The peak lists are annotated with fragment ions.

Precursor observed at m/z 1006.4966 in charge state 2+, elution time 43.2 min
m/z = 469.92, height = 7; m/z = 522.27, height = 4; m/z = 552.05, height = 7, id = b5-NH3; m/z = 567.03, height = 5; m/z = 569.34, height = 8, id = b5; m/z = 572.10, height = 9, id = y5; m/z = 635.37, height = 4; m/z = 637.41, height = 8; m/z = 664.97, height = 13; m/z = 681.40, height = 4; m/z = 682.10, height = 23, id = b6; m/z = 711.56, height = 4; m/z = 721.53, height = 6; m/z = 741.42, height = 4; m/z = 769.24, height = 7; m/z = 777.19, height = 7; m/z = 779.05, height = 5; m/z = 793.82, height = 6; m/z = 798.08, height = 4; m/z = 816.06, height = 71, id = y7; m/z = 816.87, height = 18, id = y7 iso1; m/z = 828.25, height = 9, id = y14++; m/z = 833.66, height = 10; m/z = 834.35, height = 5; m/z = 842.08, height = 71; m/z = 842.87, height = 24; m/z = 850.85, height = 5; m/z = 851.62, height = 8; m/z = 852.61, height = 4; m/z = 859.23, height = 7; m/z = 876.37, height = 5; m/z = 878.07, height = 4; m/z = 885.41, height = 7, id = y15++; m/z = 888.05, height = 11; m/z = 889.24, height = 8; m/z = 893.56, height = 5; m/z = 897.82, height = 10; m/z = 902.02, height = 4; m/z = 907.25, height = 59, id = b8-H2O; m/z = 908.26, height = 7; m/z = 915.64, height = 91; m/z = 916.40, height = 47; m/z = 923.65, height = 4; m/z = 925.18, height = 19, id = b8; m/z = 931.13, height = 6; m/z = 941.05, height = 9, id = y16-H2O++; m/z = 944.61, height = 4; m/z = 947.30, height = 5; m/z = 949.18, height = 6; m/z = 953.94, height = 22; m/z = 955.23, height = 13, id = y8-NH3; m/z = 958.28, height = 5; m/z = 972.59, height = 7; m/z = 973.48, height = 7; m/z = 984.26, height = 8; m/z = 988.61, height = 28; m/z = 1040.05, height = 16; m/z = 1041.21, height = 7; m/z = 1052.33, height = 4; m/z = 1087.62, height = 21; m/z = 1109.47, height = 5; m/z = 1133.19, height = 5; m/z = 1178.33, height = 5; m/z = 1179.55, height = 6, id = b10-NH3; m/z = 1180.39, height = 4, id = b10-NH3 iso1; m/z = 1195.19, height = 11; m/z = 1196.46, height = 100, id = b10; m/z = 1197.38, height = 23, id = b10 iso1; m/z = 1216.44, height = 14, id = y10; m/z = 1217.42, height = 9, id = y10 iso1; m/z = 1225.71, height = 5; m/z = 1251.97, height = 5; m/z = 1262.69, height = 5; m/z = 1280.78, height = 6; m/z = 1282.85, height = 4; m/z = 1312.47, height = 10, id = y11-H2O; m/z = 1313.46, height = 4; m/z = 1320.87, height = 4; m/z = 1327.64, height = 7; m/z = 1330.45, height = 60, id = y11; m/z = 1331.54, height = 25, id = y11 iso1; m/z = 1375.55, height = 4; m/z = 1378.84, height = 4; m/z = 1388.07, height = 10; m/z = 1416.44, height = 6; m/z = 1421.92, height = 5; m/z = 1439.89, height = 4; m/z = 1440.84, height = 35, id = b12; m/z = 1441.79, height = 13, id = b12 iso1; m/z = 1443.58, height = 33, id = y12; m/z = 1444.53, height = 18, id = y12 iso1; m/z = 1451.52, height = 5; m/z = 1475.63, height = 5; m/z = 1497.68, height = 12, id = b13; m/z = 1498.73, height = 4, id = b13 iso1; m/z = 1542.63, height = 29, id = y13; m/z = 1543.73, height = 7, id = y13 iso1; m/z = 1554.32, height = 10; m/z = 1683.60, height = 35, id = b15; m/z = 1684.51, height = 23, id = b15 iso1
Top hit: IENIVINEDRPFGGEFY [near certain, 99%]
Theoretical neutral mass: 2010.9687 Da; Intensity explained: 51%; Backbone bonds with an ion: 11 of 16; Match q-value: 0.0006; Organism: Trichococcus patagoniensis; Measured neutral mass: 2010.979 Da; Order taken from the database: I1-E2, D9-R10, P11-F12, G14-E15, F16-Y17

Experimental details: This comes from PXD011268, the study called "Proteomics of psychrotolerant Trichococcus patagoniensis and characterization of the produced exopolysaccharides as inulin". Sample source (organism): Trichococcus patagoniensis. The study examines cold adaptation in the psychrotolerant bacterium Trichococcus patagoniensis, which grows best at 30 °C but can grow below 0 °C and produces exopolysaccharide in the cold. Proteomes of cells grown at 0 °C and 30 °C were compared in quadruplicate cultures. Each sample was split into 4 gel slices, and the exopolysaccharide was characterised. The sample: strain: DSM 18806T; material: cells; treatment: growth at 0 °C; extract: French press lysate, in-gel tryptic digest; fraction: gel slice d. Proteins were proteolysed with trypsin. Setup: LTQ Orbitrap, CID. MS2 resolution: low (0.5 m/z tolerance).